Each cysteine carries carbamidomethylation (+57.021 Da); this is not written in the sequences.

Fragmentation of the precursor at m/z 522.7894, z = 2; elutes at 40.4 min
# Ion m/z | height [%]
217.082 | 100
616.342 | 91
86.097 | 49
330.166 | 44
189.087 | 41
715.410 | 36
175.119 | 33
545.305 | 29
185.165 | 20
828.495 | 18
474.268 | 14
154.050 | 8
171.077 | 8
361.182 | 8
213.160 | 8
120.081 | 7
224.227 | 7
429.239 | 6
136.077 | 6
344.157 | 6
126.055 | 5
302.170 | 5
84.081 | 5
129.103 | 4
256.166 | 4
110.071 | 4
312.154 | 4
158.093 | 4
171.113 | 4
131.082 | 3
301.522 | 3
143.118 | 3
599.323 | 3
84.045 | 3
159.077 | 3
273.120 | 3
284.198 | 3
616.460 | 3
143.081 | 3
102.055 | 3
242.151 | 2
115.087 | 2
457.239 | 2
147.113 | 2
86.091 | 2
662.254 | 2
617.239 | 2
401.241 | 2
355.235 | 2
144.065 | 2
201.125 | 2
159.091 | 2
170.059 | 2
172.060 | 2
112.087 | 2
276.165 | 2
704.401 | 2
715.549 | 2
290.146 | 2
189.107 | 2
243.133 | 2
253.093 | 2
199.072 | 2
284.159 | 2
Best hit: SELVAALADR - firm, 99%
PTMs: none
Formula: C44H77N13O16
Explained intensity: 85%
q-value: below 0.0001
Protein match: HU family DNA-binding protein (OGH68_13450, A0ABY6I5X0)
Taxon: Streptomyces peucetius
Neutral mass: 1043.564 Da
Order not fixed by the main ion series: S1-E2
Fragment matches:
m/z 175.119: y(1)
m/z 290.146: y(2)
m/z 361.182: y(3)
m/z 474.268: y(4)
m/z 545.305: y(5)
m/z 616.342: y(6)
m/z 715.410: y(7)
m/z 828.495: y(8)
m/z 217.082: b(2)
m/z 330.166: b(3)
m/z 429.239: b(4)
m/z 158.093: y(1)-NH3
m/z 273.120: y(2)-NH3
m/z 344.157: y(3)-NH3
m/z 457.239: y(4)-NH3
m/z 199.072: b(2)-H2O
m/z 312.154: b(3)-H2O
m/z 189.087: a(2)
m/z 302.170: a(3)
m/z 401.241: a(4)
m/z 115.087: AA-CO internal
m/z 143.081: AA internal
m/z 143.118: VA-CO internal
m/z 171.113: VA internal
m/z 185.165: LV-CO internal
m/z 213.160: LV internal
m/z 242.151: VAA internal
m/z 243.133: EL internal
m/z 256.166: AAL internal
m/z 284.198: LVA internal
m/z 355.235: LVAA internal
m/z 84.045: imm E-H2O
m/z 86.097: imm L/I
m/z 102.055: imm E
m/z 112.087: imm R-NH3

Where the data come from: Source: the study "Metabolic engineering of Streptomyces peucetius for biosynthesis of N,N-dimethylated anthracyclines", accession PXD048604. Species of origin: Streptomyces peucetius subsp. caesius. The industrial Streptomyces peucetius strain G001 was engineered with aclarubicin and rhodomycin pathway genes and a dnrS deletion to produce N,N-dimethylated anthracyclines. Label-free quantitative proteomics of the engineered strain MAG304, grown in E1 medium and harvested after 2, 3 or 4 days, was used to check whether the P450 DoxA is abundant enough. The peptides come from proteins digested with trypsin. The instrument in this experiment was Q Exactive HF; ions were fragmented by HCD.